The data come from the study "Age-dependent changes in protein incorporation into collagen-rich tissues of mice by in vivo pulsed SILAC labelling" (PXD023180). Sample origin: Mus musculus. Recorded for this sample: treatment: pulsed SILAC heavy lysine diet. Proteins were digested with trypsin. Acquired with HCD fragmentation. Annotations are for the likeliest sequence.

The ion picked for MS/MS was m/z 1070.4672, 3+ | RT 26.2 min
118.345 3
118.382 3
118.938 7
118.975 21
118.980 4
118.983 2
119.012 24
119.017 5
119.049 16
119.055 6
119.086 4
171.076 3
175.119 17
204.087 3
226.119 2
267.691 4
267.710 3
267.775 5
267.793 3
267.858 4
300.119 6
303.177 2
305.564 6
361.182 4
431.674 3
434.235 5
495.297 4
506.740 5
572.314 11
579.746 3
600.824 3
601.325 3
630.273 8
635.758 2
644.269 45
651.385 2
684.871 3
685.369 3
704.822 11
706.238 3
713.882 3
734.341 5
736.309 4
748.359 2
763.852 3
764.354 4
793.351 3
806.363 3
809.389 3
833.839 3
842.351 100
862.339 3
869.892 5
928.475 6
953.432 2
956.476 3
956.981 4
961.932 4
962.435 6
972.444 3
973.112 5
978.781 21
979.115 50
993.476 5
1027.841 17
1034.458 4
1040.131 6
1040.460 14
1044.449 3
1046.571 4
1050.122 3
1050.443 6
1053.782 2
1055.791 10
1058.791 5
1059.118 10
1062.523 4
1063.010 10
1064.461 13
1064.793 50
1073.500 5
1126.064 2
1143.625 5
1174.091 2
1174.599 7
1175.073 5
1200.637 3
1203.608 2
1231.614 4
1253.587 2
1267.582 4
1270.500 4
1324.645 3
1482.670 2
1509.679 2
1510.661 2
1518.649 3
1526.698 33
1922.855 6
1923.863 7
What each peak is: 175.119 [y1], 303.177 [y2], 809.389 [y6], 972.444 [y7], 1073.500 [y8], 1267.582 [y10], 1526.698 [y13], 763.852 [y13(2+)], 869.892 [y15(2+)], 1922.855 [y17], 961.932 [y17(2+)], 978.781 [y26(3+)], 706.238 [b5], 862.339 [b6], 431.674 [b6(2+)], 579.746 [b10(2+)], 644.269 [b11(2+)], 736.309 [b13(2+)], 842.351 [b15(2+)], 1509.679 [y13-17], 1270.500 [b11-17], 635.758 [b11-17(2+)], 833.839 [b15-17(2+)], 1064.461 [prec-18(3+)], 1064.793 [prec-17(3+)], 226.119 [int PGA], 300.119 [int SPD], 764.354 [y13(2+)+i], 962.435 [y17(2+)+i], 979.115 [y26(3+)+i], 1923.863 [y17+i]
Best candidate: C[Carbamidomethyl]DNC[Carbamidomethyl]RRPGAAEPSPDGTTGHTYNQYTQR
Est. probability: 0.90
PTMs: carbamidomethylation on C1 and carbamidomethylation on C4; Molecular formula: C129H197N45O48S2; Precursor mass error: -0.0 ppm; Intensity explained: 53%; Bond coverage: 13 of 27; Protein's organism: Mus musculus; Neutral mass: 3208.380 Da; Residues whose order the peaks leave open: C1-D2, N3-R5, P7-A10, P12-S13, P14-D15, G16-T18, G19-H20, N23-T26